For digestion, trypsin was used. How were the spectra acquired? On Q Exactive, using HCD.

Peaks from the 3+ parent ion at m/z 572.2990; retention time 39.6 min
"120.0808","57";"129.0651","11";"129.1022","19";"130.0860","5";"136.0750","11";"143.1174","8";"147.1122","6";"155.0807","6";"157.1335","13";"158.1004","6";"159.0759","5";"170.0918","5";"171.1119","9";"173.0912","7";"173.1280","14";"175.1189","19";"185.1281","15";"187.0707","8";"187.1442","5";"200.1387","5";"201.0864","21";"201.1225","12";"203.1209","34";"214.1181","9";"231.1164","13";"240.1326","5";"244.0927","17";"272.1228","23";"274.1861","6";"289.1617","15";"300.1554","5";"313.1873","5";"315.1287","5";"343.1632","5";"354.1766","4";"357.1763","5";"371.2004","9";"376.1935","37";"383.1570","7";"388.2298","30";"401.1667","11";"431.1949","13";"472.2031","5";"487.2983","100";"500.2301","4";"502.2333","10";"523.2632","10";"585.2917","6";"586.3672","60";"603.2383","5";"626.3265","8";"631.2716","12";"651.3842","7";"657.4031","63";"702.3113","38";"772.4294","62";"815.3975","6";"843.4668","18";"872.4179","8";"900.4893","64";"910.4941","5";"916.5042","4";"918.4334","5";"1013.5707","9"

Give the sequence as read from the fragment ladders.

The neutral mass of the precursor (m/z 572.2990, 3+) is 1713.875 Da.

y series, reading in from the C-terminus, initial value water plus a proton (19.018):
y1 175.1189: +156.1011 = R
y2 274.1861: +99.0672 = V
y3 388.2298: +114.0437 = N
y4 487.2983: +99.0685 = V
y5 586.3672: +99.0689 = V
y6 657.4031: +71.0359 = A
y7 772.4294: +115.0263 = D
y8 843.4668: +71.0374 = A
y9 900.4893: +57.0225 = G
y10 1013.5707: +113.0814 = L/I
Step from the final y ion to the whole peptide (MH+): 701.31 = a gap that this step does not resolve

Stepping through the b ions from the N-terminus, beginning from a proton (1.007):
b2 231.1164: +230.1091 = possibly E + T, or M + V (order not shown)
b4 431.1949: +200.0785 = possibly A + E (order not shown)
b5 502.2333: +71.0384 = A
b6 631.2716: +129.0383 = E
b7 702.3113: +71.0397 = A
b8 815.3975: +113.0862 = L/I
b9 872.4179: +57.0204 = G

What the steps support is {230.1091}{200.0785}AEALGADAVVNVR; they leave the rest open. Read L as L or I.

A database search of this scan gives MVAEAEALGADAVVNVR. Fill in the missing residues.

- MV: calculated 230.109, observed 230.1091
- AE: calculated 200.080, observed 200.0785
Peptide mass: 1713.872 Da (calculated).

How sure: very strong, 99%
Peak annotations:
| m/z | ion |
|---|---|
| 175.1189 | y(1) |
| 274.1861 | y(2) |
| 388.2298 | y(3) |
| 487.2983 | y(4) |
| 586.3672 | y(5) |
| 657.4031 | y(6) |
| 772.4294 | y(7) |
| 843.4668 | y(8) |
| 900.4893 | y(9) |
| 1013.5707 | y(10) |
| 231.1164 | b(2) |
| 431.1949 | b(4) |
| 502.2333 | b(5) |
| 631.2716 | b(6) |
| 702.3113 | b(7) |
| 815.3975 | b(8) |
| 872.4179 | b(9) |
| 371.2004 | y(3)-NH3 |
| 203.1209 | a(2) |
| 129.0651 | int. GA |
| 143.1174 | int. VA-CO |
| 157.1335 | int. AL-CO |
| 159.0759 | int. AD-CO |
| 171.1119 | int. VA |
| 173.0912 | int. AE-CO |
| 185.1281 | int. AL |
| 187.0707 | int. AD |
| 201.0864 | int. AE |
| 214.1181 | int. VN |
| 244.0927 | int. GAD |
| 272.1228 | int. AEA |
| 300.1554 | int. VAE |
| 313.1873 | int. VVN |
| 315.1287 | int. GADA |
| 357.1763 | int. LGAD |
| 401.1667 | int. AEAE |